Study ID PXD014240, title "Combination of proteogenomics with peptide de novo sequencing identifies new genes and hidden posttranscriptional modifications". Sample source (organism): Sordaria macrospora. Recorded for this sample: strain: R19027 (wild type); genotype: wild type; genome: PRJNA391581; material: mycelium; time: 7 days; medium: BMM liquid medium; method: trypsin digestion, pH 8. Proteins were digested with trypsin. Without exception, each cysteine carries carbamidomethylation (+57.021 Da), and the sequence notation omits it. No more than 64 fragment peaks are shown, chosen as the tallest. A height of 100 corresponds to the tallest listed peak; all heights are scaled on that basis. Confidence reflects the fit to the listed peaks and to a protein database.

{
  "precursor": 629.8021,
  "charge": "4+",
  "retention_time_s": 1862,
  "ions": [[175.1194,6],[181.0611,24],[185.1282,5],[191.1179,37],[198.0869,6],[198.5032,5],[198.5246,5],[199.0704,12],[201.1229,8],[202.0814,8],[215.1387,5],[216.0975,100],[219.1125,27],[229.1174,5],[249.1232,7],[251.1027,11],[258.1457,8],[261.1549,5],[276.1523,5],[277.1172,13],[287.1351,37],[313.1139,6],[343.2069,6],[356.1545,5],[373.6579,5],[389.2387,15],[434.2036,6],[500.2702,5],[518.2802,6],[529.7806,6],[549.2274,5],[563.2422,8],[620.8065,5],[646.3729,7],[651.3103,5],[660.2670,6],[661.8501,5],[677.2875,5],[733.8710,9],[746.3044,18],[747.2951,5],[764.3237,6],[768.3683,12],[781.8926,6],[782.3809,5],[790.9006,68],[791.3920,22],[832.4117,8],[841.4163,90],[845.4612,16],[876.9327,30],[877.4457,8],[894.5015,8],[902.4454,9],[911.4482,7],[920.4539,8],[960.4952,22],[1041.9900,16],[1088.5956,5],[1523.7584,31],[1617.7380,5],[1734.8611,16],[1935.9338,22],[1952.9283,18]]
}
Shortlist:
1) SQAFENSATGGSGSFKDAQKELEK [high]
PTMs: none
Calculated monoisotopic mass: 2515.1827 Da
Bond coverage: 18 of 23
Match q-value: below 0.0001
Taxon: Sordaria macrospora
Interpreted peaks:
| m/z | ion |
|---|---|
| 191.1179 | AF-CO internal |
| 198.0869 | b2-H2O |
| 199.0704 | b2-NH3 |
| 202.0814 | NS internal |
| 216.0975 | b2 |
| 219.1125 | AF internal |
| 249.1232 | FE-CO internal |
| 258.1457 | y2-H2O |
| 276.1523 | y2 |
| 277.1172 | FE internal |
| 287.1351 | b3 |
| 389.2387 | y3 |
| 434.2036 | b4 |
| 500.2702 | y4-H2O |
| 518.2802 | y4 |
| 563.2422 | b5 |
| 646.3729 | y5 |
| 660.2670 | b6-NH3 |
| 661.8501 | y11 2+ |
| 677.2875 | b6 |
| 733.8710 | y13 2+ |
| 746.3044 | b7-H2O |
| 747.2951 | b7-NH3 |
| 764.3237 | b7 |
| 781.8926 | y15-H2O 2+ |
| 782.3809 | y15-NH3 2+ |
| 790.9006 | y15 2+ |
| 832.4117 | y16-H2O 2+ |
| 841.4163 | y16 2+ |
| 845.4612 | y7 |
| 876.9327 | y17 2+ |
| 911.4482 | y18-H2O 2+ |
| 920.4539 | y18 2+ |
| 960.4952 | y8 |
| 1041.9900 | y20 2+ |
| 1088.5956 | y9 |
| 1523.7584 | y14 |
| 1734.8611 | y17-H2O |
| 1935.9338 | y19-H2O |